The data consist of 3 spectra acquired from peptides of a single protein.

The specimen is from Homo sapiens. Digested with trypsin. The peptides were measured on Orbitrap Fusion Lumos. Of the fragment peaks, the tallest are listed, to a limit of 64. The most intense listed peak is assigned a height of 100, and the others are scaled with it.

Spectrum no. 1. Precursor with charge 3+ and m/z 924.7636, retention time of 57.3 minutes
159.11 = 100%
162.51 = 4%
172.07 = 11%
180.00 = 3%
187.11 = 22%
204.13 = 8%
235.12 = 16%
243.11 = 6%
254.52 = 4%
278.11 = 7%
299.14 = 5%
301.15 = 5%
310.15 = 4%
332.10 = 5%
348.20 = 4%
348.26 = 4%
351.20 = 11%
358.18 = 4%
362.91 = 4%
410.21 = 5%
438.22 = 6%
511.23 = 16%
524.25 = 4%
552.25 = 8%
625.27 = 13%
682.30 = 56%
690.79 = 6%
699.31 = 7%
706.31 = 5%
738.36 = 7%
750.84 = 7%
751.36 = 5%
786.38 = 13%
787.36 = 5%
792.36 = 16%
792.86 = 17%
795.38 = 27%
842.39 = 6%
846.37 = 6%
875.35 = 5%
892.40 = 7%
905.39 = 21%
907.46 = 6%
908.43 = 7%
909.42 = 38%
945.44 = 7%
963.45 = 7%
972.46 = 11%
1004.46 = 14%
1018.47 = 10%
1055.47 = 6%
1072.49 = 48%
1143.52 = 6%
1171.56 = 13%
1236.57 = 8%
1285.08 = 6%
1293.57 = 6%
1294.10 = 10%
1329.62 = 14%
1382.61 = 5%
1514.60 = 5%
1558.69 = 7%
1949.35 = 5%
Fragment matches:
| m/z | ion |
|---|---|
| 159.11 | a(2)+ |
| 172.07 | internal NG |
| 187.11 | b(2)+ |
| 204.13 | y(2)+ |
| 235.12 | internal HP |
| 243.11 | internal NGA |
| 278.11 | internal YN |
| 301.15 | b(3)+ |
| 310.15 | internal TAH |
| 332.10 | internal GNC[Carbamidomethyl] |
| 348.20 | internal PHI |
| 351.20 | y(3)+ |
| 358.18 | b(4)+ |
| 511.23 | y(4)+ |
| 625.27 | y(5)+ |
| 682.30 | y(6)+ |
| 706.31 | internal PHIEND |
| 750.84 | b(15)++ |
| 792.36 | b(16)-H2O++ |
| 792.86 | b(16)-H2O++ isotope |
| 795.38 | y(7)+ |
| 842.39 | b(17)-NH3++ |
| 892.40 | y(8)-NH3+ |
| 909.42 | y(8)+ |
| 972.46 | b(10)+ |
| 1072.49 | y(9)+ |
| 1171.56 | y(10)+ |
| 1236.57 | y(23)++ |
| 1285.08 | b(24)++ |
| 1329.62 | y(12)+ |
| 1558.69 | y(14)+ |
Ranked matches:
- SVNGATAHPHIENDGTVYNIGNC[Carbamidomethyl]FGK | 0.99

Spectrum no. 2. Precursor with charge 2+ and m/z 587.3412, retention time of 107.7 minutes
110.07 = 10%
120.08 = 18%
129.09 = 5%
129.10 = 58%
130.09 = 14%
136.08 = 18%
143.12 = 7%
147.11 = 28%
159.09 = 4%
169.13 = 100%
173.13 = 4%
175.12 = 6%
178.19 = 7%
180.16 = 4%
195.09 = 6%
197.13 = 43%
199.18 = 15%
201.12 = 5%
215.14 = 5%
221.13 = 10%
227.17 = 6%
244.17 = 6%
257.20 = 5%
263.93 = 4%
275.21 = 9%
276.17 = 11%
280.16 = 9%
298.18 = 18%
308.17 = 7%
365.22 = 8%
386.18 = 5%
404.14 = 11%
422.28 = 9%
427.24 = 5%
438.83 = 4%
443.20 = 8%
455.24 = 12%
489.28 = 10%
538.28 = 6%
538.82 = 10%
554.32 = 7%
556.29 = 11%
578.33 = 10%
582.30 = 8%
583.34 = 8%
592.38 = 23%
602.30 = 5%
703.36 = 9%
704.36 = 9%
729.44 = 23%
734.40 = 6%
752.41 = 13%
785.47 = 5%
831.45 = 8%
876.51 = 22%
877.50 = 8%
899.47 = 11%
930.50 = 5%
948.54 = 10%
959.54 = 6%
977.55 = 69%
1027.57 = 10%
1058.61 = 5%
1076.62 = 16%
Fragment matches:
| m/z | ion |
|---|---|
| 110.07 | imm H |
| 120.08 | imm F |
| 129.10 | y(1)-H2O+ |
| 130.09 | y(1)-NH3+ |
| 147.11 | y(1)+ |
| 169.13 | a(2)+ |
| 173.13 | internal VT-CO |
| 195.09 | internal HG |
| 197.13 | b(2)+ |
| 201.12 | internal VT |
| 257.20 | y(2)-H2O+ |
| 275.21 | y(2)+ |
| 276.17 | internal FK |
| 280.16 | b(3)-H2O+ |
| 298.18 | b(3)+ |
| 308.17 | internal HGL |
| 365.22 | y(6)++ |
| 386.18 | internal TFH |
| 422.28 | y(3)+ |
| 443.20 | internal TFHG |
| 455.24 | internal FHGL |
| 489.28 | y(8)++ |
| 538.82 | y(9)++ |
| 578.33 | prec-H2O++ |
| 582.30 | b(5)+ |
| 592.38 | y(5)+ |
| 729.44 | y(6)+ |
| 734.40 | b(7)-H2O+ |
| 752.41 | b(7)+ |
| 876.51 | y(7)+ |
| 899.47 | b(8)+ |
| 959.54 | y(8)-H2O+ |
| 977.55 | y(8)+ |
| 1027.57 | b(9)+ |
| 1058.61 | y(9)-H2O+ |
| 1076.62 | y(9)+ |
Ranked matches:
- PVTFHGLFKK | 0.99

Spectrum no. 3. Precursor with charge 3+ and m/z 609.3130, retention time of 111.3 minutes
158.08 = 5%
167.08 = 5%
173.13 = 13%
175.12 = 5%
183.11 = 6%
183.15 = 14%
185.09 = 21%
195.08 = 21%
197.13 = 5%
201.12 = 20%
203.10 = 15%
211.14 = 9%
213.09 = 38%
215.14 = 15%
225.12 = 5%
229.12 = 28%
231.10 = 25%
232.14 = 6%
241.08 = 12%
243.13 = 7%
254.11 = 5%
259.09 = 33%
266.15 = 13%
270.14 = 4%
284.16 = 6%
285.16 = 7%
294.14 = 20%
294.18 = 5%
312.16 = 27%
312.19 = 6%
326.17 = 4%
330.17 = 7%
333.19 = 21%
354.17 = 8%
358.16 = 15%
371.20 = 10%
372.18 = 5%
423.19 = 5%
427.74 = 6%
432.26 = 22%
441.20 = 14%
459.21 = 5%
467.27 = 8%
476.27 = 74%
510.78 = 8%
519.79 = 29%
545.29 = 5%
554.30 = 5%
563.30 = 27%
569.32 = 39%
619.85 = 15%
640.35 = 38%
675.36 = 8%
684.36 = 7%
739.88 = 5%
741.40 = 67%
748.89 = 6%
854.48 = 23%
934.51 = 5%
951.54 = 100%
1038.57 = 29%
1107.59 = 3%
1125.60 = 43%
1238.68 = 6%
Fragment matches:
| m/z | ion |
|---|---|
| 167.08 | internal SP-H2O |
| 173.13 | internal TV-CO |
| 175.12 | y(1)+ |
| 183.11 | internal TV-H2O |
| 183.15 | internal PL-CO |
| 185.09 | internal SP |
| 197.13 | internal LT-H2O |
| 201.12 | internal TV |
| 203.10 | a(2)+ |
| 211.14 | internal PL |
| 213.09 | b(2)-H2O+ |
| 215.14 | internal LT |
| 225.12 | internal EL-H2O |
| 229.12 | internal VE |
| 231.10 | b(2)+ |
| 232.14 | y(2)+ |
| 241.08 | internal EE-H2O |
| 243.13 | internal EL |
| 259.09 | internal EE |
| 285.16 | y(5)++ |
| 294.18 | internal PLT-H2O |
| 312.16 | b(3)-H2O+ |
| 312.19 | internal PLT |
| 330.17 | b(3)+ |
| 333.19 | y(3)+ |
| 354.17 | internal EEL-H2O |
| 358.16 | internal VEE |
| 371.20 | y(7)++ |
| 372.18 | internal EEL |
| 427.74 | y(8)++ |
| 432.26 | y(4)+ |
| 441.20 | b(4)-H2O+ |
| 459.21 | b(4)+ |
| 467.27 | y(9)-H2O++ |
| 476.27 | y(9)++ |
| 510.78 | y(10)-H2O++ |
| 519.79 | y(10)++ |
| 554.30 | y(11)-H2O++ |
| 563.30 | y(11)++ |
| 569.32 | y(5)+ |
| 619.85 | y(12)++ |
| 640.35 | y(6)+ |
| 675.36 | y(13)-H2O++ |
| 684.36 | y(13)++ |
| 739.88 | y(14)-H2O++ |
| 741.40 | y(7)+ |
| 748.89 | y(14)++ |
| 854.48 | y(8)+ |
| 934.51 | y(9)-NH3+ |
| 951.54 | y(9)+ |
| 1038.57 | y(10)+ |
| 1107.59 | y(11)-H2O+ |
| 1125.60 | y(11)+ |
| 1238.68 | y(12)+ |
Ranked matches:
- ETVEELSSPLTAHVTGR | 0.99

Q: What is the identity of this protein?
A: Retinoid isomerohydrolase (RPE65, Q16518).

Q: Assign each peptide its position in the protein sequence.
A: ETVEELSSPLTAHVTGR (17-33), SVNGATAHPHIENDGTVYNIGNCFGK (173-198), PVTFHGLFKK (523-532).

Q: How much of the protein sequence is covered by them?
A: Sequence coverage is 10% (53 of 533 residues).